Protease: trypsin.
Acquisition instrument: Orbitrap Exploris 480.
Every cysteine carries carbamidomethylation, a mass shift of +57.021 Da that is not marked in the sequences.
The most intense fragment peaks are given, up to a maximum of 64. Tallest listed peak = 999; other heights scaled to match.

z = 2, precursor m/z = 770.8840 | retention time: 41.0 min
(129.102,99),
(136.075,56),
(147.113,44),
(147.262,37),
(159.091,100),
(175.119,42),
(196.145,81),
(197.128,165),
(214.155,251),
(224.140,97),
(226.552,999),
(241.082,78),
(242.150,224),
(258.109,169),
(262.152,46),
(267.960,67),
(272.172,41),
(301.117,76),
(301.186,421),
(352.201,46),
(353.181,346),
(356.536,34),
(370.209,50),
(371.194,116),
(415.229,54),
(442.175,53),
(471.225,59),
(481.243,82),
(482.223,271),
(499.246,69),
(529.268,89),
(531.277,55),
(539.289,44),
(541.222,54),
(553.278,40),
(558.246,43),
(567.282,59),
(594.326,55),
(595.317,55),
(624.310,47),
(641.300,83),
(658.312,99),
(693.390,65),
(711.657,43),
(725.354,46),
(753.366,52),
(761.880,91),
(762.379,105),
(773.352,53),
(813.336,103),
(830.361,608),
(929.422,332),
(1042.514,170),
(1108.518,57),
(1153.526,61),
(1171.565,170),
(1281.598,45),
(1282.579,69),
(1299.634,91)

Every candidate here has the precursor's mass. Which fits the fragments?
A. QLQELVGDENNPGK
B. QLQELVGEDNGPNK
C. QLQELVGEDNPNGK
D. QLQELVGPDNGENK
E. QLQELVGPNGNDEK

Candidate A: QLQELVGDENNPGK. Count of matched b and y ions: 14 for A, 12 for B, 12 for C, 10 for D and 10 for E.

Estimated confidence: confident, 99%
Fragment matches: 129.102 y1-H2O | 147.113 y1 | 214.155 a2 | 224.140 b2-H2O | 242.150 b2 | 258.109 QE internal | 301.186 y3 | 352.201 b3-H2O | 353.181 b3-NH3 | 370.209 b3 | 371.194 LQE internal | 415.229 y4 | 481.243 b4-H2O | 482.223 b4-NH3 | 499.246 b4 | 529.268 y5 | 594.326 b5-H2O | 595.317 b5-NH3 | 641.300 y6-NH3 | 658.312 y6 | 693.390 b6-H2O | 761.880 p-H2O²⁺ | 762.379 p-NH3²⁺ | 773.352 y7 | 813.336 y8-NH3 | 830.361 y8 | 929.422 y9 | 1042.514 y10 | 1108.518 b10-H2O | 1153.526 y11-H2O | 1171.565 y11 | 1281.598 y12-H2O | 1282.579 y12-NH3 | 1299.634 y12